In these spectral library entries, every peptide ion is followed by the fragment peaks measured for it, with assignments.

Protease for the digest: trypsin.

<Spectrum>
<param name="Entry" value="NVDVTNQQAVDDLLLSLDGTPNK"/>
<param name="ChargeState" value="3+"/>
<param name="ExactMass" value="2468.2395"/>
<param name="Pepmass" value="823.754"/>
<peakList>
  <pt mz="120.08" intensity="23"/>
  <pt mz="129.10" intensity="31"/>
  <pt mz="186.12" intensity="72"/>
  <pt mz="201.12" intensity="44"/>
  <pt mz="212.10" intensity="22"/>
  <pt mz="214.12" intensity="43" label="b2"/>
  <pt mz="229.12" intensity="25"/>
  <pt mz="285.16" intensity="56"/>
  <pt mz="329.14" intensity="28" label="b3"/>
  <pt mz="358.21" intensity="92" label="y3"/>
  <pt mz="379.21" intensity="25"/>
  <pt mz="428.21" intensity="22" label="b4"/>
  <pt mz="508.25" intensity="20"/>
  <pt mz="511.32" intensity="26"/>
  <pt mz="516.28" intensity="30" label="y5"/>
  <pt mz="621.33" intensity="31"/>
  <pt mz="631.30" intensity="38" label="y6"/>
  <pt mz="640.32" intensity="20"/>
  <pt mz="651.31" intensity="31"/>
  <pt mz="669.33" intensity="41"/>
  <pt mz="679.31" intensity="23"/>
  <pt mz="686.32" intensity="46"/>
  <pt mz="697.32" intensity="42"/>
  <pt mz="714.32" intensity="47"/>
  <pt mz="725.32" intensity="22"/>
  <pt mz="732.35" intensity="24"/>
  <pt mz="743.34" intensity="44"/>
  <pt mz="749.39" intensity="40"/>
  <pt mz="771.36" intensity="26" label="b7"/>
  <pt mz="831.42" intensity="84" label="y8"/>
  <pt mz="880.43" intensity="92"/>
  <pt mz="944.50" intensity="63" label="y9"/>
  <pt mz="970.46" intensity="23" label="b9"/>
  <pt mz="993.52" intensity="65"/>
  <pt mz="1057.60" intensity="20" label="y10"/>
  <pt mz="1090.62" intensity="37"/>
  <pt mz="1121.58" intensity="92"/>
  <pt mz="1203.70" intensity="21"/>
  <pt mz="1250.62" intensity="100"/>
  <pt mz="1299.58" intensity="19" label="b12"/>
</peakList>
</Spectrum>
Confidence: very strong

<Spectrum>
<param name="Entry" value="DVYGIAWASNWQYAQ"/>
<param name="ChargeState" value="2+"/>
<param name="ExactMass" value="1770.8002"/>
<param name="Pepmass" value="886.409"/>
<peakList>
  <pt mz="101.07" intensity="9" label="immonium Q"/>
  <pt mz="110.07" intensity="8"/>
  <pt mz="120.08" intensity="8"/>
  <pt mz="130.05" intensity="53" label="y1-NH3"/>
  <pt mz="136.08" intensity="65" label="immonium Y"/>
  <pt mz="147.08" intensity="100" label="y1"/>
  <pt mz="159.09" intensity="25" label="immonium W"/>
  <pt mz="187.11" intensity="32" label="a2"/>
  <pt mz="201.09" intensity="17"/>
  <pt mz="207.11" intensity="7"/>
  <pt mz="215.11" intensity="20"/>
  <pt mz="218.11" intensity="51" label="y2"/>
  <pt mz="235.12" intensity="8"/>
  <pt mz="315.14" intensity="13" label="int(WQ)"/>
  <pt mz="348.16" intensity="16"/>
  <pt mz="381.18" intensity="12" label="y3"/>
  <pt mz="435.19" intensity="50" label="b4"/>
  <pt mz="459.21" intensity="8"/>
  <pt mz="520.28" intensity="10" label="a5"/>
  <pt mz="548.27" intensity="14" label="b5"/>
  <pt mz="576.27" intensity="7"/>
  <pt mz="587.25" intensity="7"/>
  <pt mz="591.30" intensity="8"/>
  <pt mz="619.31" intensity="16" label="b6"/>
  <pt mz="645.28" intensity="8"/>
  <pt mz="662.31" intensity="7"/>
  <pt mz="679.28" intensity="8"/>
  <pt mz="689.35" intensity="11"/>
  <pt mz="691.29" intensity="9"/>
  <pt mz="716.31" intensity="10"/>
  <pt mz="719.29" intensity="23"/>
  <pt mz="733.30" intensity="11"/>
  <pt mz="750.32" intensity="9"/>
  <pt mz="755.33" intensity="13"/>
  <pt mz="777.38" intensity="7"/>
  <pt mz="779.37" intensity="9"/>
  <pt mz="805.38" intensity="15"/>
  <pt mz="827.36" intensity="7"/>
  <pt mz="877.43" intensity="16"/>
  <pt mz="1264.59" intensity="7"/>
</peakList>
</Spectrum>
Confidence: very strong

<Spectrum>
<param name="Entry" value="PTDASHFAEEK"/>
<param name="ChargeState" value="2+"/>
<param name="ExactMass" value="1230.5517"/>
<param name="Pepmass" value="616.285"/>
<peakList>
  <pt mz="110.07" intensity="9" label="immonium H"/>
  <pt mz="129.10" intensity="31"/>
  <pt mz="130.08" intensity="15"/>
  <pt mz="147.11" intensity="23" label="y1"/>
  <pt mz="171.11" intensity="43" label="a2"/>
  <pt mz="199.11" intensity="20" label="b2"/>
  <pt mz="258.14" intensity="22" label="y2-H2O"/>
  <pt mz="276.16" intensity="21" label="y2"/>
  <pt mz="296.12" intensity="11" label="b3-H2O"/>
  <pt mz="314.13" intensity="22" label="b3"/>
  <pt mz="385.17" intensity="8" label="b4"/>
  <pt mz="387.19" intensity="9" label="y3-H2O"/>
  <pt mz="476.24" intensity="19" label="y4"/>
  <pt mz="581.27" intensity="8" label="a6"/>
  <pt mz="591.28" intensity="8"/>
  <pt mz="609.26" intensity="15" label="b6"/>
  <pt mz="623.31" intensity="32" label="y5"/>
  <pt mz="629.27" intensity="9"/>
  <pt mz="659.28" intensity="11"/>
  <pt mz="730.31" intensity="10"/>
  <pt mz="756.33" intensity="14" label="b7"/>
  <pt mz="758.31" intensity="11"/>
  <pt mz="760.36" intensity="27" label="y6"/>
  <pt mz="827.37" intensity="15" label="b8"/>
  <pt mz="847.39" intensity="33" label="y7"/>
  <pt mz="859.36" intensity="14"/>
  <pt mz="887.35" intensity="10"/>
  <pt mz="918.43" intensity="31" label="y8"/>
  <pt mz="918.44" intensity="7"/>
  <pt mz="956.41" intensity="25" label="b9"/>
  <pt mz="988.40" intensity="12"/>
  <pt mz="1015.44" intensity="9" label="y9-H2O"/>
  <pt mz="1033.46" intensity="76" label="y9"/>
  <pt mz="1085.45" intensity="10" label="b10"/>
  <pt mz="1115.47" intensity="14"/>
  <pt mz="1116.50" intensity="12" label="y10-H2O"/>
  <pt mz="1134.51" intensity="100" label="y10"/>
  <pt mz="1143.49" intensity="9"/>
  <pt mz="1213.55" intensity="10"/>
  <pt mz="1231.56" intensity="62" label="precursor"/>
</peakList>
</Spectrum>
Confidence: very strong